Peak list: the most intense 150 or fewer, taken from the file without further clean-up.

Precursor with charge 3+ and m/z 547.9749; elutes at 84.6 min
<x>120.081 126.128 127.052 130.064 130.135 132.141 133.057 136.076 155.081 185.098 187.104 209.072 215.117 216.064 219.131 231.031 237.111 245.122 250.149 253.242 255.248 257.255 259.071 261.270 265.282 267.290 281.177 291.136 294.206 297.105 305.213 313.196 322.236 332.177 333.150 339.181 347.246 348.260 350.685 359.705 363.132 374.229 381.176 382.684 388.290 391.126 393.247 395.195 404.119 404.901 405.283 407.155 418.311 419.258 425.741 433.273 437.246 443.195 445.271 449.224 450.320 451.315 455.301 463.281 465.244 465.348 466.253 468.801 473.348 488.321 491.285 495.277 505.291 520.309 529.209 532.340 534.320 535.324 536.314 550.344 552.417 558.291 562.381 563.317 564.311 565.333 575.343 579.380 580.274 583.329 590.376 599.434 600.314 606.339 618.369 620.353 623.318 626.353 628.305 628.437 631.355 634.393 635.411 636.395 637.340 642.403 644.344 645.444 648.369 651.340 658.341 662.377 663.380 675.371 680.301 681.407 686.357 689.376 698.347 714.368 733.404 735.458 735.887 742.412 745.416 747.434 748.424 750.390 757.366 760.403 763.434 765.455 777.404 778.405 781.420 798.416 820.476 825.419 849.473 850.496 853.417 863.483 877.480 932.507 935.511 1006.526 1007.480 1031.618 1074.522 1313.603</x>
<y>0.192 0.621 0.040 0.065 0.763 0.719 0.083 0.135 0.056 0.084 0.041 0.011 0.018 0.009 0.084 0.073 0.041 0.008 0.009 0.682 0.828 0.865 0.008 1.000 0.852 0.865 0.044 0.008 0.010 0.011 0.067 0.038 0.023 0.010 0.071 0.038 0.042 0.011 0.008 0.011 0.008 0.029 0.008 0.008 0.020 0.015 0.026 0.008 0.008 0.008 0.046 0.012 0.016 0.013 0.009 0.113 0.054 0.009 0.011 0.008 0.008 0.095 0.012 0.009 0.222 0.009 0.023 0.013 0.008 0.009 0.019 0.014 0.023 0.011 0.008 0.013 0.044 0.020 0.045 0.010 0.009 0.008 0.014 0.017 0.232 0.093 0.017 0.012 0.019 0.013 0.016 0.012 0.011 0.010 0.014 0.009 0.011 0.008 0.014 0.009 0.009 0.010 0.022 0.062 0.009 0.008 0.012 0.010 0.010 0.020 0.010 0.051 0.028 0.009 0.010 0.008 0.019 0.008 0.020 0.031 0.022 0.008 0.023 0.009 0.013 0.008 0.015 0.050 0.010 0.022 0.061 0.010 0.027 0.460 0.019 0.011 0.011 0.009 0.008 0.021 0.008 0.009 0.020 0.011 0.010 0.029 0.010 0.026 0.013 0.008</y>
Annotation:
* 451.315 = y1
* 636.395 = y3
* 465.244 = b1
* 564.311 = b2
* 778.405 = b4
* 877.480 = b5
* 1006.526 = b6
* 747.434 = y4-H2O
* 748.424 = y4-NH3
* 760.403 = b4-H2O
* 437.246 = a1
* 536.314 = a2
* 849.473 = a5
* 305.213 = tag ion
* 126.128 = tag reporter
* 130.135 = tag reporter
* 132.141 = tag reporter
Best match: (tmtpro)-C(cam)VVDVEANK(tmtpro)
P(correct): 0.90
PTMs: a TMTpro tag on the N-terminus, carbamidomethylation on C1 and a TMTpro tag on K9
Molecular formula: C58[13C]14H122N14[15N]4O22S
Theoretical neutral mass: 1640.9053 Da
Cleavages seen: 6 of 8
Precursor neutral mass: 1640.903 Da
Order not shown by the fragments: V3-D4, A7-N8

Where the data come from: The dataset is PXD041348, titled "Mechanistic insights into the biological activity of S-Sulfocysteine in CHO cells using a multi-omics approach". organism=Cricetulus griseus. Experimental condition: run type: fraction series; strain: CHO-K1 GS; material: cells; extract: tryptic peptides, high pH reversed-phase fraction; fraction: fraction 2. The digest was prepared with trypsin. MS/MS acquired on timsTOF Pro.